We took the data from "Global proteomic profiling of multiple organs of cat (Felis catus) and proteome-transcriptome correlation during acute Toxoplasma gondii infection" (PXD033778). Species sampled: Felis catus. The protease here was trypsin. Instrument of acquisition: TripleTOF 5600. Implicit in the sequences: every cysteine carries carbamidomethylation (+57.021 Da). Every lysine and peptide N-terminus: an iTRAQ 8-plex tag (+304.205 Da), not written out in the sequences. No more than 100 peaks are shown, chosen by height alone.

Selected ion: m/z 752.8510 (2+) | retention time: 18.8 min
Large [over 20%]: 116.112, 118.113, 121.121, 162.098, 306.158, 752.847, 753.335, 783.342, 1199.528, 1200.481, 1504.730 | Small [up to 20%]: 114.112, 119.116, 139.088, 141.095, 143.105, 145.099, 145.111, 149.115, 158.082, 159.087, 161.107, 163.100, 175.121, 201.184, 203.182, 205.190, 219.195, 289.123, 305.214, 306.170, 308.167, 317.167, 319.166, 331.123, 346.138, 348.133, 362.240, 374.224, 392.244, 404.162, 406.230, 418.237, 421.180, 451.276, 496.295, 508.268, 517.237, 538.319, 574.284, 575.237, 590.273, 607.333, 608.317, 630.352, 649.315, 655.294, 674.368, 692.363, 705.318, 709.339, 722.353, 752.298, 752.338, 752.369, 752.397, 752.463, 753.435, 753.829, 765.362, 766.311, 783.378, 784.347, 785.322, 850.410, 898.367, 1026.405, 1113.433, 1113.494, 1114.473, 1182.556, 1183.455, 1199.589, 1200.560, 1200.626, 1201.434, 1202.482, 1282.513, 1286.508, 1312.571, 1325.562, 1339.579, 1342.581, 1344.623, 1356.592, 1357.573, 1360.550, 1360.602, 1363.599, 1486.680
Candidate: SSQDQFSDMR
Certainty: secure
Modified residues: only the fixed ones
Matched intensity: 40%
Cleavages seen: 8 of 9
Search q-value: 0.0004
Organism: Felis catus
Stretches of unproven order: F6-S7
Peak identities:
* 114.11 = reporter ion
* 116.11 = reporter ion
* 118.11 = reporter ion
* 119.12 = reporter ion
* 121.12 = reporter ion
* 175.12 = y1
* 306.16 = y2
* 331.12 = int SQD
* 392.24 = b1
* 404.16 = y3-17
* 421.18 = y3
* 451.28 = a2
* 607.33 = b3
* 655.29 = y5
* 705.32 = b4-17
* 722.35 = b4
* 752.85 = precursor^2
* 766.31 = y6-17
* 783.34 = y6
* 784.35 = y6 iso1
* 850.41 = b5
* 898.37 = y7
* 1026.41 = y8
* 1199.53 = b8
* 1312.57 = b9-18